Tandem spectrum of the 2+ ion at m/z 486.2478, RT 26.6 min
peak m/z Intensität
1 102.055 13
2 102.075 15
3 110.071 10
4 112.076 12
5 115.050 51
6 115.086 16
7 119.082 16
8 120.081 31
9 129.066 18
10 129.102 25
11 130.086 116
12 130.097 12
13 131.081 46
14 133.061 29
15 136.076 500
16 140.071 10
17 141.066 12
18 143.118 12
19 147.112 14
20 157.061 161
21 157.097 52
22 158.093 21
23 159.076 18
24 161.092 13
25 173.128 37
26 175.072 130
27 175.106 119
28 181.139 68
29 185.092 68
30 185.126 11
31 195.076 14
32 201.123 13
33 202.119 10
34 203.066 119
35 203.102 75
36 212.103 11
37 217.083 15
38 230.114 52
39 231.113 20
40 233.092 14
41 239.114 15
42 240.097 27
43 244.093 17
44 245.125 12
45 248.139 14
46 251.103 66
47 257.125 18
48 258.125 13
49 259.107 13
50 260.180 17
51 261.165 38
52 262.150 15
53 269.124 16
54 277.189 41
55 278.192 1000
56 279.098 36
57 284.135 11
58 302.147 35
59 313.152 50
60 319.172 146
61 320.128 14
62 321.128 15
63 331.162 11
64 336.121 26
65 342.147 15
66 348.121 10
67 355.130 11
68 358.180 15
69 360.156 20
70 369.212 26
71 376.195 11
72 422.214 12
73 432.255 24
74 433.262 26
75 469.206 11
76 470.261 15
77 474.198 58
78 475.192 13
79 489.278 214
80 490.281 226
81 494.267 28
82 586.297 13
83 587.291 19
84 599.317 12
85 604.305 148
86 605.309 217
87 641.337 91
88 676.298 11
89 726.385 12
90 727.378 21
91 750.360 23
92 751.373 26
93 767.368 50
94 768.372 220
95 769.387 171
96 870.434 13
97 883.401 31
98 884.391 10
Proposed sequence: TTQFTDPR[Label:13C(6)], 99%
Modified residues: a heavy SILAC label on R8
Calculated mass: 970.4815 Da
Error: -0.5 ppm
Explained intensity: 33%
Bond coverage: 6 of 7
Observed mass: 970.481 Da
Peak annotations:
278.192,y2
769.387,y6
175.106,a2
641.337,y5
203.102,b2
181.139,y1
185.092,b2-H2O
313.152,b3-H2O
261.165,y2-NH3
120.081,imm. F
494.267,y4
751.373,y6-H2O
260.180,y2-H2O
870.434,y7
331.162,b3
376.195,y3-NH3
676.298,b6-H2O

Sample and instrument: Sample species: Homo sapiens. The sample was digested using trypsin. Fragmentation by HCD; spectra measured on Q Exactive Plus.